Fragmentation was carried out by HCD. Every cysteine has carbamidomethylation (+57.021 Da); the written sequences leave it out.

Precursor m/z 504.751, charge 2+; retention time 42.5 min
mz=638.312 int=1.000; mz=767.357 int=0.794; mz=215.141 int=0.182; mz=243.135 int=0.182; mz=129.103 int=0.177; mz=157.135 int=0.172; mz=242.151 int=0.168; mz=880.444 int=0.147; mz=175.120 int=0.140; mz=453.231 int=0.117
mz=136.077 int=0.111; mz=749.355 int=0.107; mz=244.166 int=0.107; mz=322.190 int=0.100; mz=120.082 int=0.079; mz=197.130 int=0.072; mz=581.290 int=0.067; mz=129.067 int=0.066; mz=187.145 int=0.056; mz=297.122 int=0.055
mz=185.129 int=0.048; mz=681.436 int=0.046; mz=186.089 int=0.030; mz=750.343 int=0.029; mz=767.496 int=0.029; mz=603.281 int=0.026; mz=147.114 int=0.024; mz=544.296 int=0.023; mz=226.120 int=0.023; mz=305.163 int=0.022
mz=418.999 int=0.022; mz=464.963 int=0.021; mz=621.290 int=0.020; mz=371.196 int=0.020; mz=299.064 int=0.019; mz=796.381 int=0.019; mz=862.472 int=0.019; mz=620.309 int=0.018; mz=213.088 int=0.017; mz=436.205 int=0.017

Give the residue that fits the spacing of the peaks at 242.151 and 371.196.
For a gap of 129.045, the match is glutamate (E), with residue mass 129.043.

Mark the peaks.
immonium F 120.08; b2 129.07; internal AL-28 157.14; y1 175.12; internal AL 185.13; internal GQ 186.09; internal LE-28 215.14; b3 242.15; internal LE 243.14; y2-17 305.16; y2 322.19; b4 371.20; y3-17 436.21; y3 453.23; y4 581.29; y5-17 621.29; y5 638.31; y6 767.36; y7 880.44

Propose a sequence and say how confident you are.
GALEGQMFR [0.99]

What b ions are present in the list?
b2, b3 and b4.

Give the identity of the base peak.
Peak at m/z 638.312, assigned y5: the last 5 residues (GQMFR), charge 1+.